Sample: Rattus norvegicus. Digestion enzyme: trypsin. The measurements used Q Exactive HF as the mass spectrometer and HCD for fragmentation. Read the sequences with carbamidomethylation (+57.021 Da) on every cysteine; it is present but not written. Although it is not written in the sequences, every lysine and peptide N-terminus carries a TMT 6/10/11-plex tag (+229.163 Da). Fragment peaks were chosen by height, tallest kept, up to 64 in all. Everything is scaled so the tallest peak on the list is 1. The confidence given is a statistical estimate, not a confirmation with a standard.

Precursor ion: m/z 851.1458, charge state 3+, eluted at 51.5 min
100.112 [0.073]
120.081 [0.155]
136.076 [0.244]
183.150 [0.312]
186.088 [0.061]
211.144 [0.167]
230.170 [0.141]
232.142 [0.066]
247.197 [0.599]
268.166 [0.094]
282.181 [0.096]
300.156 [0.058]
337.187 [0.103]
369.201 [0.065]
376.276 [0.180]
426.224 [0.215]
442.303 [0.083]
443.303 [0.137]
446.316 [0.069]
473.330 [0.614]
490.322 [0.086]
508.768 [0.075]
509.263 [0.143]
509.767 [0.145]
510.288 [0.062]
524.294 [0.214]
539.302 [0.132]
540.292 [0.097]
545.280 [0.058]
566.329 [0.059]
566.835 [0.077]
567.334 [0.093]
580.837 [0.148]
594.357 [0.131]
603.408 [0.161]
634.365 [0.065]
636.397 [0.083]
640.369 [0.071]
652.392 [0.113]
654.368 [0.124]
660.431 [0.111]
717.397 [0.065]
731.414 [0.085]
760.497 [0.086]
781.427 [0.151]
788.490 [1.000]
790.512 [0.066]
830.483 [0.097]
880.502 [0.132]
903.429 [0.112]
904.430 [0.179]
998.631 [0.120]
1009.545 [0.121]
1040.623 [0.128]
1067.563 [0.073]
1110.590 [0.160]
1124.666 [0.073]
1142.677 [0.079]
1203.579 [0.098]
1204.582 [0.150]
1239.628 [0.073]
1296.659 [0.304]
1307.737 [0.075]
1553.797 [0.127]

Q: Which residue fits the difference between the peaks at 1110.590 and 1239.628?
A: The gap amounts to 129.038; the matching residue is glutamate (E) at residue mass 129.043.

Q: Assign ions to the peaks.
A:
120.081: Imm-F
230.170: tag ion
232.142: y2
268.166: int(PIG)
300.156: int(LGE)
369.201: y3
426.224: y4
490.322: b2
539.302: y5
603.408: b3
652.392: y6
660.431: b4
760.497: a5
781.427: y7
788.490: b5
880.502: y8
998.631: b7
1009.545: y9
1110.590: y10
1124.666: b9-H2O
1142.677: b9
1239.628: y11
1296.659: y12
1553.797: y15

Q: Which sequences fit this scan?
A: LFLGQPIGSLGETEVELLGHGR
Chance of being right: 99%

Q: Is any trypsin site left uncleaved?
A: Missed cleavages: none.